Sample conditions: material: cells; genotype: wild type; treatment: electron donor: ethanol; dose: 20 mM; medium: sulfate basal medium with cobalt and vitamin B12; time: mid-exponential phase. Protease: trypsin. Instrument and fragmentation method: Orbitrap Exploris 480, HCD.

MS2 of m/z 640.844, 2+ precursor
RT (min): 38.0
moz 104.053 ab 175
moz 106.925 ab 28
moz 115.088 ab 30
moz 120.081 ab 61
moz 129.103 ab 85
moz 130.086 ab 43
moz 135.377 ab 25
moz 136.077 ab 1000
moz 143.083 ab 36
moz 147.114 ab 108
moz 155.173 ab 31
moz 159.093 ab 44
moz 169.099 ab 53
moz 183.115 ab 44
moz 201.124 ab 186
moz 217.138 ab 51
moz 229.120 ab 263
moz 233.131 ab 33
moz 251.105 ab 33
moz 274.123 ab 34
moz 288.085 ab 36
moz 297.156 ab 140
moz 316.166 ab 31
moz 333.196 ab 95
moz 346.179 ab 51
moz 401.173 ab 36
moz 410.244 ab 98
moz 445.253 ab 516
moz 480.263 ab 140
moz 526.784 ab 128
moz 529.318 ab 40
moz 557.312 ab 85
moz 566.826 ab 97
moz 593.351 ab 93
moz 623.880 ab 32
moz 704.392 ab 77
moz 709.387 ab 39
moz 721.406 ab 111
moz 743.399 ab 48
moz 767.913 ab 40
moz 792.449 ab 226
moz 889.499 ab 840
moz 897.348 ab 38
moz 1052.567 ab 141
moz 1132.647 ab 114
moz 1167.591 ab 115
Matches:
#1 LDYPAQLFWK - 99%
Monoisotopic mass: 1279.6601 Da; Matched intensity: 82%; Backbone bonds with an ion: 9 of 9; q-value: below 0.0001; Protein match: 23S rRNA (Uracil(1939)-C(5))-methyltransferase RlmD (C3Y92_16570, A0A4P6HTI2); Protein positions: 87-96; Measured neutral mass: 1279.673 Da; Stretches of unproven order: none
Assigned peaks:
mz,ion
120.081,imm F
129.103,y(1)-H2O+
130.086,y(1)-NH3+
136.077,imm Y
147.114,y(1)+
159.093,imm W
169.099,int(PA)
201.124,a(2)+
229.120,b(2)+
297.156,int(PAQ)
316.166,y(2)-NH3+
333.196,y(2)+
410.244,int(PAQL)
445.253,y(7)++
480.263,y(3)+
526.784,y(8)++
557.312,int(PAQLF)
593.351,y(4)+
704.392,y(5)-NH3+
721.406,y(5)+
743.399,int(PAQLFW)
792.449,y(6)+
889.499,y(7)+
1052.567,y(8)+
1167.591,y(9)+